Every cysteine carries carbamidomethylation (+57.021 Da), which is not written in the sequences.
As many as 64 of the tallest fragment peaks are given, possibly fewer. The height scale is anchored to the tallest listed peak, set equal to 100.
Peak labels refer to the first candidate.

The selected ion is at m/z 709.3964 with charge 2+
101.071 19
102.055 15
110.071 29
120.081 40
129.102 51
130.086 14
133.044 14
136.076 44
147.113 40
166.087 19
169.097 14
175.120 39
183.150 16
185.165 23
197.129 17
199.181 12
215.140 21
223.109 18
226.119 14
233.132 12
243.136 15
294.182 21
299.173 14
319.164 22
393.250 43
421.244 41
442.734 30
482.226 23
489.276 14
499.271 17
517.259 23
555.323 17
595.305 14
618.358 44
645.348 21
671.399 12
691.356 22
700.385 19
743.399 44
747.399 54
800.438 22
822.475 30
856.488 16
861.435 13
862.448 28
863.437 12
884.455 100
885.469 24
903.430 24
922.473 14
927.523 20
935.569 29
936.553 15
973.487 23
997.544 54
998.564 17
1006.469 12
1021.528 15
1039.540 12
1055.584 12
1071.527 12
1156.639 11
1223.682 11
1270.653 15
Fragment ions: 175.120 y(1)+ +R, 618.358 y(6)+, 747.399 y(7)+ +E, 884.455 y(8)+ +H, 442.734 y(8)++, 997.544 y(9)+ +L, 499.271 y(9)++, 421.244 b(4)+, 671.399 b(6)+ +LH, 800.438 b(7)+ +E, 294.182 a(3)+, 393.250 a(4)+, 700.385 p-H2O++, 101.071 immonium Q, 102.055 immonium E, 110.071 immonium H
Peptide call: (pyro)-QPLVLHEGTSVVR, probability 0.90
Mods: cyclisation to pyroglutamate on the N-terminus; Chemical formula: C63H104N18O19; Error: +4.0 ppm; Backbone bonds with an ion: 5 of 12; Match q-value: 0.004; Precursor neutral mass: 1416.778 Da; Residues the ladder does not order: Q1-V4, G8-V12

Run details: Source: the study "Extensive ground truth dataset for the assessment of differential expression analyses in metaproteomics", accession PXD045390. Protein digestion was performed with trypsin. The peptide ions were fragmented by HCD; the mass spectrometer was Orbitrap Exploris 480.